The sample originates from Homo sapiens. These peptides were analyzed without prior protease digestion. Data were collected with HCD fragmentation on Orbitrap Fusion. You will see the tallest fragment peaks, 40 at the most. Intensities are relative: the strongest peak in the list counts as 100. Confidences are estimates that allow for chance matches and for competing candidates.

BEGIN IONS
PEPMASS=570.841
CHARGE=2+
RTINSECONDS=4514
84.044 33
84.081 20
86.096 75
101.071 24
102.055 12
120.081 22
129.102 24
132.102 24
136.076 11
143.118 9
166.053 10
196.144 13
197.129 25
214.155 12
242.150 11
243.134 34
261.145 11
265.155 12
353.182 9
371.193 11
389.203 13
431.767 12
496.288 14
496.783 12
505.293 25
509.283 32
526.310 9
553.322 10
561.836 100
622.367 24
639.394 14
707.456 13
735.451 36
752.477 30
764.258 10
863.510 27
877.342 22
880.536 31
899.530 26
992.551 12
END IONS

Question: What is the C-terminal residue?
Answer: That is leucine or isoleucine (L/I).

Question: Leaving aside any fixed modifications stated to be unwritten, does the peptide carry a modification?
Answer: No modifications to list.

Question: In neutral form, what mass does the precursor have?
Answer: The value is 1139.667 Da, the product of (m/z − 1.00728) and 2.

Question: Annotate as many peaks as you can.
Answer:
  132.102 y1 +L
  261.145 y2 +E
  389.203 y3 +Q
  899.530 y7
  242.150 b2 +QL
  526.310 b4 +QR
  639.394 b5 +L
  752.477 b6 +L
  880.536 b7 +Q
  505.293 b8²⁺ +E
  243.134 y2-H2O
  371.193 y3-H2O
  353.182 b3-NH3
  509.283 b4-NH3
  622.367 b5-NH3
  735.451 b6-NH3
  863.510 b7-NH3
  431.767 b7-H2O²⁺
  992.551 b8-NH3
  496.288 b8-H2O²⁺
  496.783 b8-NH3²⁺
  101.071 a1
  214.155 a2
  561.836 p-H2O²⁺
  84.044 immonium E-H2O
  86.096 immonium L/I
  102.055 immonium E

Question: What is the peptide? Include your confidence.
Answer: QLQRLLQEL (firm)

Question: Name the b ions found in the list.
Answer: b2, b4, b5, b6, b7 and b8.

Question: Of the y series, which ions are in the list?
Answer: y1, y2, y3 and y7.